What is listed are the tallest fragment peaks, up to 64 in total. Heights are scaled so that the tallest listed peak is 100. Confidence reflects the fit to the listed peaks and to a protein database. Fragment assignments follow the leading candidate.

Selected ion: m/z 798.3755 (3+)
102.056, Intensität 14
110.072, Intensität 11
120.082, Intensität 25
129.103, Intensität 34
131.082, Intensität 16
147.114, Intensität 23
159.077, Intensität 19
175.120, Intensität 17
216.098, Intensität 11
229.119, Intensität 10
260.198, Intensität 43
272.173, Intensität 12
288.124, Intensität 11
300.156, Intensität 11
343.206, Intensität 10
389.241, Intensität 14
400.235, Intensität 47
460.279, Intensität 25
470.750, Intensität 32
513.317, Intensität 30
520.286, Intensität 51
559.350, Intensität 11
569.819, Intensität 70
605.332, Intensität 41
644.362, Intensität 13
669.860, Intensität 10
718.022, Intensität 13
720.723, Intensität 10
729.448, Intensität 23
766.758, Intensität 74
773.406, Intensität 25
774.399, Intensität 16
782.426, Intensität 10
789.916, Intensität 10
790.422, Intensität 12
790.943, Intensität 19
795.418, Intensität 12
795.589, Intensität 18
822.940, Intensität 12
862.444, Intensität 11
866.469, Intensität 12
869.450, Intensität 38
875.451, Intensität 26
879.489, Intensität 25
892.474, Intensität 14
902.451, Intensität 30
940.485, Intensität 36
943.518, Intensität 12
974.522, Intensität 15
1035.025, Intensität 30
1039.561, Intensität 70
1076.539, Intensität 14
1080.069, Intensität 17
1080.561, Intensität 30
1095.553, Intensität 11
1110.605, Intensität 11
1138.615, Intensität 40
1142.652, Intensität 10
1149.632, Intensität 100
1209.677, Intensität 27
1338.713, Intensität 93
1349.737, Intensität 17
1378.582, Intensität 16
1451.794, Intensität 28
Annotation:
ion	m/z
y1	175.120
y2	272.173
y3	343.206
y4	400.235
y5	513.317
y6	644.362
y7	773.406
y8	902.451
b11	1378.582
a1	102.056
immonium H	110.072
Plausible peptides:
1) EWEPHVLNEEDLEEMLGAPR - 0.90
Molecular formula: C104H157N27O36S
Calculated monoisotopic mass: 2392.1005 Da
Bond coverage: 9 of 19
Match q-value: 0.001
From protein: Lon protease (lon, A0A8S0WDQ5)
Location: 561-580
Observed mass: 2392.105 Da
Residues the ladder does not order: E1-D11

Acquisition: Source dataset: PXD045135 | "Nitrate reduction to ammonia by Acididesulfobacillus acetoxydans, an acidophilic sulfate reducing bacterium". organism=Acididesulfobacillus acetoxydans. The sample: strain: DSM 29876; material: cells; medium: anoxic basal medium with glycerol and yeast extract; time: mid-exponential phase; treatment: sulfate as electron acceptor (20 mM sulfate). Proteolysis was carried out with trypsin. The instrument was Orbitrap Exploris 480, and the fragmentation method was HCD.